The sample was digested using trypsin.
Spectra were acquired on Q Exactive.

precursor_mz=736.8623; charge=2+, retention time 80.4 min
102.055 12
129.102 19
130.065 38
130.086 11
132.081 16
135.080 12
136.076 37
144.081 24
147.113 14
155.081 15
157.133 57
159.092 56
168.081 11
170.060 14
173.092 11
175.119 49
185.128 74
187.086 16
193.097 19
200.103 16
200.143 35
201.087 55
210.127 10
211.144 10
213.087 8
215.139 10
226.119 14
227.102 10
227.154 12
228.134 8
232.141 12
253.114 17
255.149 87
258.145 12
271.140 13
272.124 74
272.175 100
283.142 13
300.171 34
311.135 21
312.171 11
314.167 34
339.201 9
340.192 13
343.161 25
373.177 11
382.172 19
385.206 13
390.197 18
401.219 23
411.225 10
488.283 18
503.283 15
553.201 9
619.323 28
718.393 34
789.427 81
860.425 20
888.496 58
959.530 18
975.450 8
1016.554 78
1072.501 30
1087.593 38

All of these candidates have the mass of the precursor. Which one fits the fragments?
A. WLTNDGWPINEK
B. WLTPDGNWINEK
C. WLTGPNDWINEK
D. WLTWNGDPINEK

Choice B, WLTPDGNWINEK. Per candidate, the matched b and y ions number 6 for A, 8 for B, 6 for C and 6 for D.

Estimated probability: 99%
Annotated peaks: Imm-E at 102.055, y1-H2O at 129.102, y1-NH3 at 130.086, y1 at 147.113, Imm-W at 159.092, y2-H2O at 258.145, a2 at 272.175, b2 at 300.171, y3-NH3 at 373.177, y3 at 390.197, b3 at 401.219, y4 at 503.283, y7 at 860.425, y8 at 975.450, y9 at 1072.501
Another precursor seems to contribute: IAEAAGAVAVMALER (2+), giving y1 at 175.119, b2 at 185.128, b4 at 385.206, y4 at 488.283, y5 at 619.323, y6 at 718.393, y7 at 789.427, y8 at 888.496, y9 at 959.530, y10 at 1016.554, y11 at 1087.593